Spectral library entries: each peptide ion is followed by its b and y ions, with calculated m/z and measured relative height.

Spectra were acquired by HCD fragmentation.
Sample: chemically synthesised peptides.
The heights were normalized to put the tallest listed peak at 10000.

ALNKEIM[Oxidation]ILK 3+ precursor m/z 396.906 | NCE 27
147.113 (2500) "y1" / 185.128 (2400) "b2" / 260.197 (1600) "y2" / 373.281 (900) "y3" / 408.718 (200) "b7(2+)" / 427.266 (200) "b4" / 445.773 (2900) "y7(2+)" / 502.794 (10000) "y8(2+)" / 520.316 (1801) "y4" / 556.309 (1000) "b5" /
559.336 (3201) "y9(2+)" / 633.400 (2000) "y5" / 669.393 (400) "b6" / 762.443 (4800) "y6" / 816.428 (200) "b7" / 890.538 (1000) "y7"

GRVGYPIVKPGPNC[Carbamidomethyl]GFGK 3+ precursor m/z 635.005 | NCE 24
467.216 (7998) "y9(2+)" / 531.263 (2000) "y10(2+)" / 743.420 (3999) "b7" / 842.488 (7998) "b8" / 933.425 (10000) "y9" / 970.583 (3999) "b9"

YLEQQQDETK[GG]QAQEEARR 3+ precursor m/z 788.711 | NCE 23
175.119 (100) "y1" / 277.155 (2900) "b2" / 406.197 (1200) "b3" / 430.223 (300) "y7(2+)" / 494.252 (200) "y8(2+)" / 534.256 (700) "b4" / 615.321 (300) "y9(2+)" / 662.314 (700) "b5" / 665.845 (300) "y10(2+)" / 730.366 (900) "y11(2+)" /
787.880 (2200) "y12(2+)" / 788.866 (3999) "b12(2+)" / 790.373 (200) "b6" / 851.909 (3899) "y13(2+)" / 852.895 (200) "b13(2+)" / 905.400 (200) "b7" / 915.938 (5000) "y14(2+)" / 979.967 (5200) "y15(2+)" / 1044.489 (10000) "y16(2+)" / 1101.031 (600) "y17(2+)"

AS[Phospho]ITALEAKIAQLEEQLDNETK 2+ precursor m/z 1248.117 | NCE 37
147.113 (2200) "y1" / 248.160 (5698) "y2" / 377.203 (1400) "y3" / 491.246 (9399) "y4" / 606.273 (10000) "y5" / 719.357 (7402) "y6" / 847.416 (3101) "y7" / 976.458 (5298) "y8" / 1072.558 (1300) "y19(2+)" / 1105.501 (5601) "y9" /
1218.585 (6499) "y10" / 1346.643 (1899) "y11" / 1417.681 (9702) "y12" / 1530.765 (4800) "y13" / 1658.859 (2100) "y14" / 1729.897 (1600) "y15" / 1858.939 (1100) "y16"